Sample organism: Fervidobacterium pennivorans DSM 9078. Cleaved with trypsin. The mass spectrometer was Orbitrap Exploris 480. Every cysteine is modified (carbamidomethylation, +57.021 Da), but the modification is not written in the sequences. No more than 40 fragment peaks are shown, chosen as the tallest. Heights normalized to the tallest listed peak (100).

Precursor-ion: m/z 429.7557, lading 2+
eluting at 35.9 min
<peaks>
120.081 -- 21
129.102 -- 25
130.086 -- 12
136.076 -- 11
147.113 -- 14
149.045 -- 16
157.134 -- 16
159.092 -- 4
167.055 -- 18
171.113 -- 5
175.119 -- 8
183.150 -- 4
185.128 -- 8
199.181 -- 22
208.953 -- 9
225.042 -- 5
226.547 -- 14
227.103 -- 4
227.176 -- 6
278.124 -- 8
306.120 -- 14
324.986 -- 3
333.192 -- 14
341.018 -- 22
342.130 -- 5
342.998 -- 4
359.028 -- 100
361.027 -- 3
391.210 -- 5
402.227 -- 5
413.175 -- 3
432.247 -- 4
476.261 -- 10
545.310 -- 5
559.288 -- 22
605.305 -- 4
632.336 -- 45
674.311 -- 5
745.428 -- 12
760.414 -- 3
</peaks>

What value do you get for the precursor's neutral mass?
M = (m/z − 1.00728) × 2 = 857.497 Da.

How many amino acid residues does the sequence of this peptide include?
Peptide length = 8 residues.

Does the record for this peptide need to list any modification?
No, there is none to report.

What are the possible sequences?
ILSAEGIR
Estimated confidence: almost certain

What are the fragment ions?
y1 at 175.119, y5 at 545.310, y6 at 632.336, y7 at 745.428, b2 at 227.176, a2 at 199.181

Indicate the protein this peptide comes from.
Probable transaldolase (tal, H9UEJ5), residues 96 to 103.

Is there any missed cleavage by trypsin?
Missed cleavages: none.

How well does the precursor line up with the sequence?
Calc. m/z 429.7558, error -0.3 ppm.